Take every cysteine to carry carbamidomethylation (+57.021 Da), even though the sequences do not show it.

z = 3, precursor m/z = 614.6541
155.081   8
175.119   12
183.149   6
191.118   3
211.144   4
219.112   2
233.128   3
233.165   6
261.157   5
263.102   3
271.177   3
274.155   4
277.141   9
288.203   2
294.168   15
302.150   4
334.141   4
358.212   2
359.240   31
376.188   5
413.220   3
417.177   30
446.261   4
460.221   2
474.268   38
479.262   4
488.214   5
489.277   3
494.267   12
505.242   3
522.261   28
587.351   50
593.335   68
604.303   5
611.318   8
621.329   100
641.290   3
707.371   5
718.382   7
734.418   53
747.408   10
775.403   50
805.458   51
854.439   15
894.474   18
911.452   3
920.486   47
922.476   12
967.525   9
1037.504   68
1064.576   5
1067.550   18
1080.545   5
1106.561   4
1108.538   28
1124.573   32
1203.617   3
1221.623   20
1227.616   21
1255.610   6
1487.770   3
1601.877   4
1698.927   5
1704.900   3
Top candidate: HRPMVPGFDAFIDALR
Confidence in the match: secure
Elemental formula: C84H128N24O21S | Calculated mass: 1840.9407 Da | Error: -0.1 ppm | Intensity explained: 90% | Backbone bonds with an ion: 14 of 15 | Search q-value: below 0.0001 | From protein: Ciliary microtubule inner protein 2A-C-like domain-containing protein (g.27470, A0A1B6GGD5) | Position in protein: 274-289
Explained peaks:
PG internal: 155.081
y1: 175.119
AF-28 internal: 191.118
AF internal: 219.112
FD internal: 263.102
y2-17: 271.177
b2-17: 277.141
y2: 288.203
b2: 294.168
PGF internal: 302.150
FDA internal: 334.141
y3: 359.240
FID internal: 376.188
PGFD internal: 417.177
y4: 474.268
PGFDA internal: 488.214
a4: 494.267
b4: 522.261
y5: 587.351
a5: 593.335
b5-17: 604.303
y11^2: 611.318
b5: 621.329
b6: 718.382
y6: 734.418
a7: 747.408
b7: 775.403
y7: 805.458
a8: 894.474
y8: 920.486
b8: 922.476
b9: 1037.504
y9: 1067.550
a10: 1080.545
y10-18: 1106.561
b10: 1108.538
y10: 1124.573
y11-18: 1203.617
y11: 1221.623
a11: 1227.616
b11: 1255.610
y15: 1704.900

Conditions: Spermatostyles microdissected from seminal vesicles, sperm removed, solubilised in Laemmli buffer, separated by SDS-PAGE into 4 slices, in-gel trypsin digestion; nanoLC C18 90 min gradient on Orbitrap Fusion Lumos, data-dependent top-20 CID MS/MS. Recorded for this sample: organism: Cuerna striata; material: spermatostyles (pooled from several males); extract: SDS-PAGE gel slice, in-gel tryptic digest; fraction: gel slice 3. Protease: trypsin. Instrument: Orbitrap Fusion Lumos.